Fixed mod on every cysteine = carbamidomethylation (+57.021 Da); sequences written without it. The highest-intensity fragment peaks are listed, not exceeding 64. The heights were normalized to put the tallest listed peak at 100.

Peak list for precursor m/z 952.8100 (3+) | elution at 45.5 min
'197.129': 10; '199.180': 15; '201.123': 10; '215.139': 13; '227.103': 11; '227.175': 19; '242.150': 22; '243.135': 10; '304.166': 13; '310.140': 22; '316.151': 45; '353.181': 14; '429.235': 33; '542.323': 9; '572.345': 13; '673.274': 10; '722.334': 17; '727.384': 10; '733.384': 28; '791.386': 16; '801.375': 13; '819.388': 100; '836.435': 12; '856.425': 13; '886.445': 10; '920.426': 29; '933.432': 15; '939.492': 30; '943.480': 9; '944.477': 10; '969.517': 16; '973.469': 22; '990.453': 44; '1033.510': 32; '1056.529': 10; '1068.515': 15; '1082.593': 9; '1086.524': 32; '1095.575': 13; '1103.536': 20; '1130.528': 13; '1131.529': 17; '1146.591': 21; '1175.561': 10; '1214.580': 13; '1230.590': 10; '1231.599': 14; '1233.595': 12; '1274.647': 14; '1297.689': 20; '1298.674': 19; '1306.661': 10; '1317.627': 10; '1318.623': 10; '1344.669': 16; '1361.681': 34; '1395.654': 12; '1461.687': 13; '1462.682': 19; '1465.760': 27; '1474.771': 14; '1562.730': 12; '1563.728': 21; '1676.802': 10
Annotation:
722.33,y6
819.39,y7
933.43,y8
990.45,y9
1103.54,y10
1231.60,y11
1344.67,y12
304.17,b3
836.44,b7
1086.52,b9
801.38,y7-H2O
1214.58,y11-NH3
1068.52,b9-H2O
1395.65,b12-H2O
Best match: FGVIQYQSYPETVIQLGNPPFTDDK
Conf.: 0.90
Formula: C132H194N30O41
Precursor mass error: +2.2 ppm
Matched intensity: 29%
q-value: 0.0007
Neutral mass: 2855.408 Da

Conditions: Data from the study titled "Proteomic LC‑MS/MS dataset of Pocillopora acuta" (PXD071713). This sample is of Pocillopora acuta origin. Experimental condition: material: whole larvae (pool of 10); time: stage 4 settler. Protease: trypsin. The measurements used Q Exactive HF as the mass spectrometer and HCD for fragmentation.